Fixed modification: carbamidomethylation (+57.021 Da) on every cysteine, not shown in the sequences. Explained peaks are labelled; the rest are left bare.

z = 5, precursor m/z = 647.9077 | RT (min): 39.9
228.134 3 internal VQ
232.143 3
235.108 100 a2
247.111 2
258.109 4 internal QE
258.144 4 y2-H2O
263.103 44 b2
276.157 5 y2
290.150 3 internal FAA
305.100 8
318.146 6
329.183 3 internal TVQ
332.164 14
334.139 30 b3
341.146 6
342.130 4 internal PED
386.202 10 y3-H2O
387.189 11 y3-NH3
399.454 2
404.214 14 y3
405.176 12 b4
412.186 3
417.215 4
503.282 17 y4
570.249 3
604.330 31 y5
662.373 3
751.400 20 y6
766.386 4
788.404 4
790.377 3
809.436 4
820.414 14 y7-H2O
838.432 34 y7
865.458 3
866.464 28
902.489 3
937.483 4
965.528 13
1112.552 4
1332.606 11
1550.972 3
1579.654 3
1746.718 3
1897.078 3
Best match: DFAAVDPTHNHASAHPEDVEGTVSFTVQEK (highly likely, 90%)
Modified residues: none | Calculated monoisotopic mass: 3234.4854 Da | Explained intensity: 71% | Bond coverage: 9 of 29 | Neutral mass: 3234.502 Da | Order not shown by the fragments: D1-F2, V5-V23, E29-K30

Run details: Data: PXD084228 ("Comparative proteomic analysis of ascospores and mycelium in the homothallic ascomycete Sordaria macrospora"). The sample was sourced from Sordaria macrospora. Conditions of this sample: genotype: wild type; medium: SWG medium. The sample was digested using trypsin. Instrument used: Q Exactive HF. Fragmentation used: HCD.